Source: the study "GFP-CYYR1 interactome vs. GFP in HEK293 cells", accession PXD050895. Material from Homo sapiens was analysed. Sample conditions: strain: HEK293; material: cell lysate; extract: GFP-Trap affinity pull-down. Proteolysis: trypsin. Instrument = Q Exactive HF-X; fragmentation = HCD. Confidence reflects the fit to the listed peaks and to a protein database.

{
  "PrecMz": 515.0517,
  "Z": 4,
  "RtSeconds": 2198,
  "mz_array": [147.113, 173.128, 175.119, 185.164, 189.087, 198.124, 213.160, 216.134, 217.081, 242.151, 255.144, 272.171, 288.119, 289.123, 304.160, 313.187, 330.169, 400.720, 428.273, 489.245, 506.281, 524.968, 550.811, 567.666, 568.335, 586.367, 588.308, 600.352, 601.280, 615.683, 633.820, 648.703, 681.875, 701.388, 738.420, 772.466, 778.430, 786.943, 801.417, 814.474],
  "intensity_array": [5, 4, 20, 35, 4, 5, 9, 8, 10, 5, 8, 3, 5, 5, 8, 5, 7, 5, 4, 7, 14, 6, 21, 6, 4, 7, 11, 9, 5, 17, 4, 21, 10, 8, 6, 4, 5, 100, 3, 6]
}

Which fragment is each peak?
175.119 [y1 +R]; 304.160 [y2 +E]; 550.811 [y9^2+]; 600.352 [y10^2+ +V]; 681.875 [y11^2+ +Y]; 738.420 [y12^2+ +L]; 786.943 [y13^2+ +P]; 524.968 [y13^3+]; 567.666 [y14^3+ +K]; 615.683 [y16^3+ +GS]; 648.703 [y17^3+ +V]; 213.160 [b2 +IV]; 506.281 [y8-18^2+]; 778.430 [y13-17^2+]; 185.164 [a2]; 198.124 [int SK-18]; 216.134 [int SK]; 313.187 [int SKP]

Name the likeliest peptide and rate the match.
IVGSKPLYVALAQRKEER
Certainty: 0.99

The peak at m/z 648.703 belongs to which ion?
mz=648.703; ion=y17^3+; description=the last 17 residues (VGSKPLYVALAQRKEER), charge 3+